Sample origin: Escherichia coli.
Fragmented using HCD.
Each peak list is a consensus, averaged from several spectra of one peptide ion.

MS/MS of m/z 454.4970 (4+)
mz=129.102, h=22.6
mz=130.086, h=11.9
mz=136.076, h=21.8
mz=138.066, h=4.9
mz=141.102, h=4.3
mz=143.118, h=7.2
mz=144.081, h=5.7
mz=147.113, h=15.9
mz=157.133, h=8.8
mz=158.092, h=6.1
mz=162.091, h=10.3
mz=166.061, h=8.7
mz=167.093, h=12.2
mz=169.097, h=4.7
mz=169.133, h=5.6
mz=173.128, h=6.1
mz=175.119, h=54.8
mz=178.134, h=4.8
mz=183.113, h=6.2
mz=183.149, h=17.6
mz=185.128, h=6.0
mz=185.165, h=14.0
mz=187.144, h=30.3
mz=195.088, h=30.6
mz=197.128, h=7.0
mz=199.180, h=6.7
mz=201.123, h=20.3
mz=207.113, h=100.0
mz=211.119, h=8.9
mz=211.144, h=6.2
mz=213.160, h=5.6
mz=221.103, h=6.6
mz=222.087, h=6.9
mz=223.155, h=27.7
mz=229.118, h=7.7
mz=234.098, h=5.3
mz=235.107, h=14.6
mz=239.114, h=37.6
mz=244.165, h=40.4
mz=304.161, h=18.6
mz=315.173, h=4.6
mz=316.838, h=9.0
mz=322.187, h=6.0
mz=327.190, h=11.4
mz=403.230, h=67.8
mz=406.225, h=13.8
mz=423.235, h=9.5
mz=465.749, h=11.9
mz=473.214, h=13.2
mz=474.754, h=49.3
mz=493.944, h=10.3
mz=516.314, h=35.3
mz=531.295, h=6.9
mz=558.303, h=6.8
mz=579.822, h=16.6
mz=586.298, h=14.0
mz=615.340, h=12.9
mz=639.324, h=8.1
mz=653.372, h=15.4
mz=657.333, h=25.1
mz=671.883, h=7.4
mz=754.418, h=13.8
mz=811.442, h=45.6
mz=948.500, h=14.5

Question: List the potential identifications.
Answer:
1) SFTHLAPIHGTHIVER | 99%

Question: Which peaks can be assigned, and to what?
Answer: {"207.113": "a_2", "403.230": "y_3", "175.119": "y_1", "474.754": "y_8++", "811.442": "y_7", "239.114": "internal-TH", "516.314": "y_4", "195.088": "internal-HG", "657.333": "b_6", "201.123": "internal-VE-CO", "304.161": "y_2", "183.149": "internal-PI-CO", "579.822": "y_10++", "653.372": "y_5", "235.107": "b_2", "948.500": "y_8", "586.298": "b_5", "185.165": "internal-IV-CO", "406.225": "y_7++", "473.214": "b_4", "615.340": "y_11++", "167.093": "internal-HG-CO", "465.749": "y_8-H2O++", "327.190": "y_5++", "493.944": "y_13+++", "423.235": "internal-THLA", "316.838": "y_8+++", "211.119": "internal-TH-CO", "157.133": "internal-LA-CO", "639.324": "b_6-H2O", "229.118": "internal-VE", "671.883": "y_12++", "558.303": "a_5", "221.103": "internal-TH-H2O", "211.144": "internal-PI", "158.092": "y_1-NH3", "185.128": "internal-LA", "322.187": "internal-HLA", "213.160": "internal-IV", "169.097": "internal-AP", "141.102": "internal-AP-CO"}